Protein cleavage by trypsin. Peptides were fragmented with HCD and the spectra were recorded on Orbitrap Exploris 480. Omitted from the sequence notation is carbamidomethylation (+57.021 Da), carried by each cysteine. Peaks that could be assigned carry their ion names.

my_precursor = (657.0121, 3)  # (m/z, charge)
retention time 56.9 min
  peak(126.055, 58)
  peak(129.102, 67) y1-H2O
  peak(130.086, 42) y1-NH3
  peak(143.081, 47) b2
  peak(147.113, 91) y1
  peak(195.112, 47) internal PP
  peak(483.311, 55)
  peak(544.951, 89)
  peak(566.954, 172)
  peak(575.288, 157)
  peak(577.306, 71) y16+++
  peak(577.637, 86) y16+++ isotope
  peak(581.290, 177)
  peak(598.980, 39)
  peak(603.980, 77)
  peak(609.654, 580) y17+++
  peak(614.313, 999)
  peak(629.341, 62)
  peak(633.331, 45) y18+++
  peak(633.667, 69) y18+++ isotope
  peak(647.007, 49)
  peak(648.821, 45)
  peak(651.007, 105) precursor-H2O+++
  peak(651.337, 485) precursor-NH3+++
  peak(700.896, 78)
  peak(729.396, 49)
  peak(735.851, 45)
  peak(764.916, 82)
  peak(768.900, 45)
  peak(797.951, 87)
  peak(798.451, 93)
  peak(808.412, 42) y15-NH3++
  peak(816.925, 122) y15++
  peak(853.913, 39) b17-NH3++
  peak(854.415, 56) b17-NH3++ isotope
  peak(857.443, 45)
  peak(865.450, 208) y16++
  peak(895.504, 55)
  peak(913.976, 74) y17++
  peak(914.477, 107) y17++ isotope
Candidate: AAPPPPPPPPPLESSPRVK with a calcium ion in place of two protons (+37.947 Da); the site is not settled (tentative)